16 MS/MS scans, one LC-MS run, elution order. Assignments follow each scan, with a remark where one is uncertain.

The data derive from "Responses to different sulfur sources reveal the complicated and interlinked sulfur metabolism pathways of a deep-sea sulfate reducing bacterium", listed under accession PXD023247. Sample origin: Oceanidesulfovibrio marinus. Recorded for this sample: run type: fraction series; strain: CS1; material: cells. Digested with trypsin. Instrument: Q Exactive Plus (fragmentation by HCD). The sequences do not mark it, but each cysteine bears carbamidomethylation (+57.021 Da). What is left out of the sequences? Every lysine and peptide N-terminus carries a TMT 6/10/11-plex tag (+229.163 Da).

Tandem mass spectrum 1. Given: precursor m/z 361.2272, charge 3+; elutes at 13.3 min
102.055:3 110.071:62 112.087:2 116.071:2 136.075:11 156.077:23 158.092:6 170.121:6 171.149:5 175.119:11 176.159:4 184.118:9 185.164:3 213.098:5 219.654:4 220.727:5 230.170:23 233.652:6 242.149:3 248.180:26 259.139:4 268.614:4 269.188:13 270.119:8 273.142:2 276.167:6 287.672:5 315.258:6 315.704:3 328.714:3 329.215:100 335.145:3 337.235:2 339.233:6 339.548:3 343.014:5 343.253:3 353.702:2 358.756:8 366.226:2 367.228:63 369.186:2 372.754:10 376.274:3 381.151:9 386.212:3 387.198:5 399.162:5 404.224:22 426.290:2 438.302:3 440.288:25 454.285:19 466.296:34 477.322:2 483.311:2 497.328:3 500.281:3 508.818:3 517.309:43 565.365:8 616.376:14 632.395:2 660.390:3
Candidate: HVVLQTR
Assignment confidence: confident
Modifications: only the fixed ones; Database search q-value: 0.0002; Neutral mass: 1080.660 Da
Peaks accounted for: 175.119 -> y1 | 276.167 -> y2 | 404.224 -> y3 | 517.309 -> y4 | 616.376 -> y5 | 367.228 -> b1 | 184.118 -> b1++ | 466.296 -> b2 | 233.652 -> b2++ | 565.365 -> b3 | 454.285 -> b6++ | 158.092 -> y1-NH3 | 259.139 -> y2-NH3 | 386.212 -> y3-H2O | 387.198 -> y3-NH3 | 500.281 -> y4-NH3 | 339.233 -> a1 | 438.302 -> a2 | 242.149 -> int. LQ | 440.288 -> int. VVLQ | 110.071 -> immonium H | 112.087 -> immonium R-NH3 | 230.170 -> whole tag

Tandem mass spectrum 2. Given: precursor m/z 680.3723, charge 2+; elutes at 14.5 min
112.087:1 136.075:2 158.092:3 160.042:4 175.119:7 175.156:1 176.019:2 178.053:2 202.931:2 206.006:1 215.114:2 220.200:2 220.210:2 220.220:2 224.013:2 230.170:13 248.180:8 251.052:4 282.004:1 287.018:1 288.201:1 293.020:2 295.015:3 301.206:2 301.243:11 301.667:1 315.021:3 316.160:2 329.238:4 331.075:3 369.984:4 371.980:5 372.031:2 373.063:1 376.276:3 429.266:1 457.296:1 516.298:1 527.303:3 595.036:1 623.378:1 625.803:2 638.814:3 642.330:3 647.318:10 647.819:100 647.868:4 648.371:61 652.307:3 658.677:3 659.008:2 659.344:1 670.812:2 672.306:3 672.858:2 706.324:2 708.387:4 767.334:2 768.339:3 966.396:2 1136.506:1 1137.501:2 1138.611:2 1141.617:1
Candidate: AGASGYM[Oxidation]TK
Assignment confidence: fairly confident
Modifications: oxidation on M7; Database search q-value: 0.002; Protein's organism: Oceanidesulfovibrio marinus; Neutral mass: 1358.730 Da
Peaks accounted for: 376.276 -> y1 | 301.206 -> b1 | 429.266 -> b3 | 516.298 -> b4 | 648.371 -> prec-CH4SO++ | 136.075 -> immonium Y | 230.170 -> whole tag

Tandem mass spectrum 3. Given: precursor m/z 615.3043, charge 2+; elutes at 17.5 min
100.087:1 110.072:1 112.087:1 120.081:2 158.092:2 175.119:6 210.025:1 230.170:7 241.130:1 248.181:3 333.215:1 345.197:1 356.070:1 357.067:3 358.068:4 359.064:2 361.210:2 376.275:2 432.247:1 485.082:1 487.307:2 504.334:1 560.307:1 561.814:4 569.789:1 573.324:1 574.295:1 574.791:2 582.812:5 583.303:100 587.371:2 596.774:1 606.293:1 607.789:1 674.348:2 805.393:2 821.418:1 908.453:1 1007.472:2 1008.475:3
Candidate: MAQNFSM[Oxidation]R
Assignment confidence: fairly confident
Modifications: oxidation on M7; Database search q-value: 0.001; Protein's organism: Oceanidesulfovibrio marinus; Neutral mass: 1228.594 Da
Peaks accounted for: 175.119 -> y1 | 361.210 -> b1 | 432.247 -> b2 | 560.307 -> b3 | 674.348 -> b4 | 821.418 -> b5 | 908.453 -> b6 | 158.092 -> y1-NH3 | 805.393 -> y7-CH4SO | 333.215 -> a1 | 583.303 -> prec-CH4SO++ | 606.293 -> prec-H2O++ | 112.087 -> immonium R-NH3 | 120.081 -> immonium F | 230.170 -> whole tag

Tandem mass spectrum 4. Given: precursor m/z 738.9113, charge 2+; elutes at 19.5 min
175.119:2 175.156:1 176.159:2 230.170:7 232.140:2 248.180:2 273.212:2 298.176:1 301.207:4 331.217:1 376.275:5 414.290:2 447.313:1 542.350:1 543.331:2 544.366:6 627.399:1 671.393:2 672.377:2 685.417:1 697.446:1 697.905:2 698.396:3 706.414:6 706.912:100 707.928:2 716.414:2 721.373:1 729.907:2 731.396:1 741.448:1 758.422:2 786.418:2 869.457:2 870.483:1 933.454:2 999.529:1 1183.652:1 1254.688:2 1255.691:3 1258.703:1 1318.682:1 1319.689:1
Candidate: ALEENM[Oxidation]PAK
Assignment confidence: confident
Modifications: oxidation on M6; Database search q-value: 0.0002; Neutral mass: 1475.808 Da
Peaks accounted for: 376.275 -> y1 | 447.313 -> y2 | 544.366 -> y3 | 301.207 -> b1 | 414.290 -> b2 | 543.331 -> b3 | 672.377 -> b4 | 786.418 -> b5 | 933.454 -> b6 | 627.399 -> y4-CH4SO | 741.448 -> y5-CH4SO | 870.483 -> y6-CH4SO | 999.529 -> y7-CH4SO | 869.457 -> b6-CH4SO | 273.212 -> a1 | 758.422 -> a5 | 706.912 -> prec-CH4SO++ | 729.907 -> prec-H2O++ | 230.170 -> whole tag

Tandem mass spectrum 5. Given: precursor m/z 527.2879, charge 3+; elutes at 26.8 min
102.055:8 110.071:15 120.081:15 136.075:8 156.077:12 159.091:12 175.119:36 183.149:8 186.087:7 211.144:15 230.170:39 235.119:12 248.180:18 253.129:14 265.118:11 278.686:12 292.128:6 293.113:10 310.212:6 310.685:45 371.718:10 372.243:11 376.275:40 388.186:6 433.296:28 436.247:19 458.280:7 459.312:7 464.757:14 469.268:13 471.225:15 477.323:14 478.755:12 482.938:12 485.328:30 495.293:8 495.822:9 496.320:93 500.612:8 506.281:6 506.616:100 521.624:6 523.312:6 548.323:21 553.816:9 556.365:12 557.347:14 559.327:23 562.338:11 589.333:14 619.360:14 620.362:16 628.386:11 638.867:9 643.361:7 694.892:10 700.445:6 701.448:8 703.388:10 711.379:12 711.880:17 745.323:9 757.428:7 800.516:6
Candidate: DLVAEQM[Oxidation]GDK
Assignment confidence: fairly confident
Modifications: oxidation on M7; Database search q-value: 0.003; Protein's organism: Oceanidesulfovibrio marinus; Neutral mass: 1578.842 Da
Peaks accounted for: 376.275 -> y1 | 548.323 -> y3 | 458.280 -> b2 | 557.347 -> b3 | 628.386 -> b4 | 757.428 -> b5 | 102.055 -> immonium E | 230.170 -> whole tag

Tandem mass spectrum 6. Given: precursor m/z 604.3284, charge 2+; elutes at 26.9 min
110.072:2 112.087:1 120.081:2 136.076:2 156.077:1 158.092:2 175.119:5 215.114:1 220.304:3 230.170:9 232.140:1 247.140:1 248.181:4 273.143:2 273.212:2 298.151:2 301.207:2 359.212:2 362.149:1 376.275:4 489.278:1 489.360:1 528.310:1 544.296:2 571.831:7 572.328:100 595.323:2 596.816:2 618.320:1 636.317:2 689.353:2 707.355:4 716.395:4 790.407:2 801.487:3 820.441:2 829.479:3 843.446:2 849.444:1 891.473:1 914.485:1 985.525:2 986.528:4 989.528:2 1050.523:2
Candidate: AGGMGLIM[Oxidation]GR
Assignment confidence: fairly confident
Modifications: oxidation on M8; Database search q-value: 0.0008; Neutral mass: 1206.642 Da
Peaks accounted for: 175.119 -> y1 | 232.140 -> y2 | 301.207 -> b1 | 716.395 -> b6 | 829.479 -> b7 | 158.092 -> y1-NH3 | 215.114 -> y2-NH3 | 362.149 -> y3-NH3 | 843.446 -> y9-CH4SO | 273.212 -> a1 | 801.487 -> a7 | 572.328 -> prec-CH4SO++ | 595.323 -> prec-H2O++ | 112.087 -> immonium R-NH3 | 230.170 -> whole tag

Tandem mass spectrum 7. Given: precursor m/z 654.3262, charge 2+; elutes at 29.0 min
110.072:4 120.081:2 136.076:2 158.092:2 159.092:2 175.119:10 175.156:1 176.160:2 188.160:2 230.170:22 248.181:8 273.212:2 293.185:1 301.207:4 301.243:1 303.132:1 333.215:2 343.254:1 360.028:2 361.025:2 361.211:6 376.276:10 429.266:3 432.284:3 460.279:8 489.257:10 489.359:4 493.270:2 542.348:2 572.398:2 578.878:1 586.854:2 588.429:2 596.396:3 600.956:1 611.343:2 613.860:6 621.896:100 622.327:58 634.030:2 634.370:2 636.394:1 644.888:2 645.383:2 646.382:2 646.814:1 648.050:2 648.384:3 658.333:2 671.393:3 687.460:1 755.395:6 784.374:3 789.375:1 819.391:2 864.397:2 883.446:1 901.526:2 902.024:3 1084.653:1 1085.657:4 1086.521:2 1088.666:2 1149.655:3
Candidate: MVPM[Oxidation]DWQR
Assignment confidence: fairly confident
Modifications: oxidation on M4; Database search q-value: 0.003; Protein's organism: Oceanidesulfovibrio marinus; Neutral mass: 1306.638 Da
Peaks accounted for: 175.119 -> y1 | 489.257 -> y3 | 361.211 -> b1 | 460.279 -> b2 | 819.391 -> b5 | 158.092 -> y1-NH3 | 784.374 -> y6-CH4SO | 883.446 -> y7-CH4SO | 755.395 -> b5-CH4SO | 333.215 -> a1 | 432.284 -> a2 | 622.327 -> prec-CH4SO++ | 159.092 -> immonium W | 230.170 -> whole tag

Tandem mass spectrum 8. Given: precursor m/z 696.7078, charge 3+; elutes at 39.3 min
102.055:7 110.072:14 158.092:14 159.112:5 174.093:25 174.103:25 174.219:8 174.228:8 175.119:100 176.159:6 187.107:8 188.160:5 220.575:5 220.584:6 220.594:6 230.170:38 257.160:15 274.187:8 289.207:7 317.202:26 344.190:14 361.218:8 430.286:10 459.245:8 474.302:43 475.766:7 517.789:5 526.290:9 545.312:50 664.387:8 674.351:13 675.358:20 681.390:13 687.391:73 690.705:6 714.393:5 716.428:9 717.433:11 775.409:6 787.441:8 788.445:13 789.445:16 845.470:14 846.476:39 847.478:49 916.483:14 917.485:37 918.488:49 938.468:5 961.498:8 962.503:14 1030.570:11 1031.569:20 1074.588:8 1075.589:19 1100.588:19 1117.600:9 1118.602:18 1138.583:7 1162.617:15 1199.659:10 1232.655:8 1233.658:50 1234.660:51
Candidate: GGDVVGVHTVYFLGPGER
Assignment confidence: fairly confident
Modifications: only the fixed ones; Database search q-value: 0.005; Protein's organism: Oceanidesulfovibrio marinus; Neutral mass: 2087.102 Da
Peaks accounted for: 175.119 -> y1 | 775.409 -> y7 | 938.468 -> y8 | 1138.583 -> y10 | 459.245 -> b3 | 714.393 -> b6 | 475.766 -> b8++ | 526.290 -> b9++ | 787.441 -> b13++ | 158.092 -> y1-NH3 | 690.705 -> prec-H2O+++ | 102.055 -> immonium E | 110.072 -> immonium H | 230.170 -> whole tag
Further peaks fit a co-eluting peptide: SIDELELSVR/2 at m/z 695.39, with 274.187 -> y2 | 361.218 -> y3 | 430.286 -> b2 | 474.302 -> y4 | 545.312 -> b3 | 674.351 -> b4 | 716.428 -> y6 | 845.470 -> y7 | 916.483 -> b6

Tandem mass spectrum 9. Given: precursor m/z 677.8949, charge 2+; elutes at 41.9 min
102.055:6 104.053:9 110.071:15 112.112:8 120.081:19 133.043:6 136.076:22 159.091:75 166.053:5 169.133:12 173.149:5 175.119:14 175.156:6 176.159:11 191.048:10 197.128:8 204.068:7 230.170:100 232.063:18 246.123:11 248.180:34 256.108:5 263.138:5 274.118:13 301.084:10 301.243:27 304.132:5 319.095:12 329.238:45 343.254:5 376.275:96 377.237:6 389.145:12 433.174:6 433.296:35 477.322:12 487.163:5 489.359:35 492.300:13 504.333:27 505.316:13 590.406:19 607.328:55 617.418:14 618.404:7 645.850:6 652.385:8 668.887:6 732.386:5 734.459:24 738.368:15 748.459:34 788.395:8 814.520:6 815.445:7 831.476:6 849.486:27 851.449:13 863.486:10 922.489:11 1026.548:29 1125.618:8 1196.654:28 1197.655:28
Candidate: VYDMLAGK
Assignment confidence: confident
Modifications: only the fixed ones; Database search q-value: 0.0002; Neutral mass: 1353.775 Da
Peaks accounted for: 376.275 -> y1 | 433.296 -> y2 | 504.333 -> y3 | 617.418 -> y4 | 748.459 -> y5 | 863.486 -> y6 | 1026.548 -> y7 | 329.238 -> b1 | 492.300 -> b2 | 607.328 -> b3 | 738.368 -> b4 | 851.449 -> b5 | 922.489 -> b6 | 301.243 -> a1 | 668.887 -> prec-H2O++ | 104.053 -> immonium M | 136.076 -> immonium Y | 230.170 -> whole tag

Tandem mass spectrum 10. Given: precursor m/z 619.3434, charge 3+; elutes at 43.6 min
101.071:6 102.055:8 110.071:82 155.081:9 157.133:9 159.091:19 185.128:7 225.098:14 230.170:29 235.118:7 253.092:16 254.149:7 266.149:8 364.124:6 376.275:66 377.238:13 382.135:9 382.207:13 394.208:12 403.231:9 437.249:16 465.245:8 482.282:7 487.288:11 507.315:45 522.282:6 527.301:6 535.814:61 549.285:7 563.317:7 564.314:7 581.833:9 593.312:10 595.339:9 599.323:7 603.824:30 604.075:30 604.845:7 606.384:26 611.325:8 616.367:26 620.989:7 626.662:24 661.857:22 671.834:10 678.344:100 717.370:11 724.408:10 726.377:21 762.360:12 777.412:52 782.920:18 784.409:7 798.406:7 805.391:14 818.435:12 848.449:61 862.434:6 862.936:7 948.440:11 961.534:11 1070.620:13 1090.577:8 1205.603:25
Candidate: AEYPDITIIEHAVR
Assignment confidence: fairly confident
Modifications: only the fixed ones; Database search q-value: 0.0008; Protein's organism: Oceanidesulfovibrio marinus; Neutral mass: 1855.008 Da
Peaks accounted for: 482.282 -> y4 | 611.325 -> y5 | 724.408 -> y6 | 593.312 -> b3 | 805.391 -> b5 | 102.055 -> immonium E | 110.071 -> immonium H | 230.170 -> whole tag

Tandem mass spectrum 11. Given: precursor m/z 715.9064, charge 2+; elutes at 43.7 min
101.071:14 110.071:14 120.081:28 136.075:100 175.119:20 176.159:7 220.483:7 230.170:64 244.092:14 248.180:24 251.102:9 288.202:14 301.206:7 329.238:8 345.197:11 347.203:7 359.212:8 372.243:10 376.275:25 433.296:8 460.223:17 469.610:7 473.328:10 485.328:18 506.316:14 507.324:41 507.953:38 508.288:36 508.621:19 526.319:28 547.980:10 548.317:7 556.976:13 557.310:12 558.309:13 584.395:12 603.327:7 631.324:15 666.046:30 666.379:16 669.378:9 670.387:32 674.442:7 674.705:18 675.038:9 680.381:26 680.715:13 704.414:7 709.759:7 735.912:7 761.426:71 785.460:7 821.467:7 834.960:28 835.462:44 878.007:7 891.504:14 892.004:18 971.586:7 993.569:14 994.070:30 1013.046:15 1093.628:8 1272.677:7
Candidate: DDILVGLETAR
Assignment confidence: fairly confident
Modifications: only the fixed ones; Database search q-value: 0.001; Protein's organism: Oceanidesulfovibrio marinus; Neutral mass: 1429.798 Da
Peaks accounted for: 175.119 -> y1 | 347.203 -> y3 | 971.586 -> y9 | 345.197 -> b1 | 460.223 -> b2 | 785.460 -> b5 | 230.170 -> whole tag

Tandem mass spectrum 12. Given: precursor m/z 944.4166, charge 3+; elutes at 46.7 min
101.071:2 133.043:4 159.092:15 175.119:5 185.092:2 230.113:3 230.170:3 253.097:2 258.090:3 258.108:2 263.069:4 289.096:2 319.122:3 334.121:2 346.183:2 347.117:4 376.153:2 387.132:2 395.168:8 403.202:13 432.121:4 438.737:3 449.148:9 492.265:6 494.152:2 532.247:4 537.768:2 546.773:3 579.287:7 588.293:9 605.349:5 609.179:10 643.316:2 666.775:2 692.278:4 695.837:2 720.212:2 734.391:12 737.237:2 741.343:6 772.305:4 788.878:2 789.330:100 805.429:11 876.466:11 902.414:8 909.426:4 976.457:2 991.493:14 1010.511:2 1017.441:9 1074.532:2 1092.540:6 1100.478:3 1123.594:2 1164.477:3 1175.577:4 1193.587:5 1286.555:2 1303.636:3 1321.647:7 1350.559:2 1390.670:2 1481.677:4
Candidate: FDIEAADTTQCWM[Oxidation]DIPCEGGNR
Assignment confidence: confident
Modifications: oxidation on M13; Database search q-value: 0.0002; Protein's organism: Oceanidesulfovibrio marinus; Neutral mass: 2830.228 Da
Peaks accounted for: 175.119 -> y1 | 346.183 -> y3 | 403.202 -> y4 | 532.247 -> y5 | 692.278 -> y6 | 789.330 -> y7 | 395.168 -> y7++ | 902.414 -> y8 | 1017.441 -> y9 | 1164.477 -> y10 | 1350.559 -> y11 | 492.265 -> b2 | 605.349 -> b3 | 734.391 -> b4 | 805.429 -> b5 | 876.466 -> b6 | 991.493 -> b7 | 1092.540 -> b8 | 1193.587 -> b9 | 1321.647 -> b10 | 1481.677 -> b11 | 772.305 -> y7-NH3 | 1100.478 -> y10-CH4SO | 1286.555 -> y11-CH4SO | 666.775 -> y11-H2O++ | 1074.532 -> b8-H2O | 1175.577 -> b9-H2O | 1303.636 -> b10-H2O | 230.113 -> int. TQ | 258.090 -> int. PC | 258.108 -> int. AAD | 263.069 -> int. M[Oxidation]D | 289.096 -> int. QC | 319.122 -> int. CW-CO | 334.121 -> int. WM[Oxidation] | 347.117 -> int. CW | 376.153 -> int. M[Oxidation]DI | 387.132 -> int. PCE | 449.148 -> int. WM[Oxidation]D | 494.152 -> int. CWM[Oxidation] | 609.179 -> int. CWM[Oxidation]D | 101.071 -> immonium Q | 133.043 -> immonium C(cam) | 159.092 -> immonium W | 230.170 -> whole tag

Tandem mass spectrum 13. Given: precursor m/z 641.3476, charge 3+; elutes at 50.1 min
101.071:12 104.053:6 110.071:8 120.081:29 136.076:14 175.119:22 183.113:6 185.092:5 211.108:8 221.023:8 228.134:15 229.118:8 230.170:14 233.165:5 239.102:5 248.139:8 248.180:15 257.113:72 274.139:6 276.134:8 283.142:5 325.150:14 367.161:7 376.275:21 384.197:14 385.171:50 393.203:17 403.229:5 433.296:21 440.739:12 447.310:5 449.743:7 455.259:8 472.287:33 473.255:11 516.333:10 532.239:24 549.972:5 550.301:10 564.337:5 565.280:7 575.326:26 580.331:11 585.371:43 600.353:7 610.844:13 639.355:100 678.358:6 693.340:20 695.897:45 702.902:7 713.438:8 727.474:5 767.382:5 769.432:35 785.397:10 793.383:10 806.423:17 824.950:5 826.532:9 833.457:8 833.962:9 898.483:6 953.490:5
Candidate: GADPNTLM[Oxidation]AEIMGK
Assignment confidence: tentative
Alternative assignments: GADPNTLMAEIM[Oxidation]GK [tentative]
Localization is not certain.
Neutral mass: 1921.021 Da
Peaks accounted for under the best match: 376.275 -> y1 | 433.296 -> y2 | 564.337 -> y3 | 473.255 -> b3 | 785.397 -> b6 | 898.483 -> b7 | 767.382 -> b6-H2O | 104.053 -> immonium M | 230.170 -> whole tag

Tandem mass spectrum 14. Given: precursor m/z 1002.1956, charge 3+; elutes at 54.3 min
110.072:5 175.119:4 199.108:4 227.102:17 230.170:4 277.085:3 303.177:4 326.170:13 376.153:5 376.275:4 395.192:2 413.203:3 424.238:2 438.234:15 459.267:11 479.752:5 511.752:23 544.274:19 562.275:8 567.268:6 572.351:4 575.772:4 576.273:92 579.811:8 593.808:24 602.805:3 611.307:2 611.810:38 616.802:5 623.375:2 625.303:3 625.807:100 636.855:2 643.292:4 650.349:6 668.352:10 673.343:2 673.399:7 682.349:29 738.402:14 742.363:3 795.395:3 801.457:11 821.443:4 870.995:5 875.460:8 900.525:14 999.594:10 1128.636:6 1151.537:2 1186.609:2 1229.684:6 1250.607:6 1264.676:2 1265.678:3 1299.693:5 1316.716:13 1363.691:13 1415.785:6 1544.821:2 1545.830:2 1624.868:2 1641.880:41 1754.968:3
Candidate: FFVDHM[Oxidation]EVIPEVSTEVVQTLGVQR
Assignment confidence: confident
Modifications: oxidation on M6; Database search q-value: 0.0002; Protein's organism: Oceanidesulfovibrio marinus; Neutral mass: 3003.565 Da
Peaks accounted for: 175.119 -> y1 | 303.177 -> y2 | 459.267 -> y4 | 572.351 -> y5 | 673.399 -> y6 | 801.457 -> y7 | 900.525 -> y8 | 999.594 -> y9 | 1128.636 -> y10 | 1229.684 -> y11 | 1316.716 -> y12 | 1415.785 -> y13 | 1544.821 -> y14 | 1641.880 -> y15 | 821.443 -> y15++ | 1754.968 -> y16 | 623.375 -> b3 | 738.402 -> b4 | 875.460 -> b5 | 438.234 -> b5++ | 511.752 -> b6++ | 1151.537 -> b7 | 576.273 -> b7++ | 1250.607 -> b8 | 625.807 -> b8++ | 1363.691 -> b9 | 682.349 -> b9++ | 795.395 -> b11++ | 1299.693 -> y12-NH3 | 650.349 -> y12-NH3++ | 567.268 -> b7-H2O++ | 1186.609 -> b8-CH4SO | 616.802 -> b8-H2O++ | 673.343 -> b9-H2O++ | 199.108 -> int. PE-CO | 227.102 -> int. PE | 277.085 -> int. M[Oxidation]E | 326.170 -> int. PEV | 376.153 -> int. M[Oxidation]EV | 413.203 -> int. PEVS | 643.292 -> int. PEVSTE | 110.072 -> immonium H | 230.170 -> whole tag | 1545.830 -> y14 iso1

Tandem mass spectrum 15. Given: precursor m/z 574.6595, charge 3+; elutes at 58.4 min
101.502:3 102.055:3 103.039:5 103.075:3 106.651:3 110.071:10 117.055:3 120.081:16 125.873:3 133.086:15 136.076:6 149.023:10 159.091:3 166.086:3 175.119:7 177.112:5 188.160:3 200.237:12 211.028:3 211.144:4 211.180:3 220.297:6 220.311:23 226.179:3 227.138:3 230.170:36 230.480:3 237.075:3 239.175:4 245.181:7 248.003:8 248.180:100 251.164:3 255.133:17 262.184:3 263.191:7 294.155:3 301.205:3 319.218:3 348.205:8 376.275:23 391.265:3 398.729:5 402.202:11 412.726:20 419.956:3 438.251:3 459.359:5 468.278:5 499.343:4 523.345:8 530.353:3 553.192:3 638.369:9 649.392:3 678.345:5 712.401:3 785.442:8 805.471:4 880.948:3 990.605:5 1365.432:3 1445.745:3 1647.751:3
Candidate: THINEIFDFK
Assignment confidence: confident
Modifications: only the fixed ones; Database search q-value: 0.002; Neutral mass: 1720.957 Da
Peaks accounted for: 376.275 -> y1 | 523.345 -> y2 | 638.369 -> y3 | 785.442 -> y4 | 468.278 -> b2 | 348.205 -> b4++ | 412.726 -> b5++ | 102.055 -> immonium E | 110.071 -> immonium H | 120.081 -> immonium F | 230.170 -> whole tag

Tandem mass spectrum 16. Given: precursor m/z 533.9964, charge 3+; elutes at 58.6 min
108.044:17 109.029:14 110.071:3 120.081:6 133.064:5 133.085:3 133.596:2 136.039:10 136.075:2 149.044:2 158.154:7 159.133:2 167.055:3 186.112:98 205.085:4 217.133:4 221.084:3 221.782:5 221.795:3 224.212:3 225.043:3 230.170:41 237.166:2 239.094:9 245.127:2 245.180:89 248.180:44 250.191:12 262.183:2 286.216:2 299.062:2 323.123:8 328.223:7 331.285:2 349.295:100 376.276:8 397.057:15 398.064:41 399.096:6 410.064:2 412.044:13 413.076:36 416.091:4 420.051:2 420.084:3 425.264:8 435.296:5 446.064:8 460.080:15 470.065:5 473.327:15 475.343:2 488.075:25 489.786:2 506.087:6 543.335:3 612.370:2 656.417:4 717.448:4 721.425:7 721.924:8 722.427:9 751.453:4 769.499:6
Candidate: FKDEFVK
Assignment confidence: fairly confident
Modifications: only the fixed ones; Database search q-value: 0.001; Protein's organism: Oceanidesulfovibrio marinus; Neutral mass: 1598.967 Da
Peaks accounted for: 376.276 -> y1 | 475.343 -> y2 | 751.453 -> y4 | 612.370 -> y6++ | 425.264 -> b3++ | 489.786 -> b4++ | 120.081 -> immonium F | 230.170 -> whole tag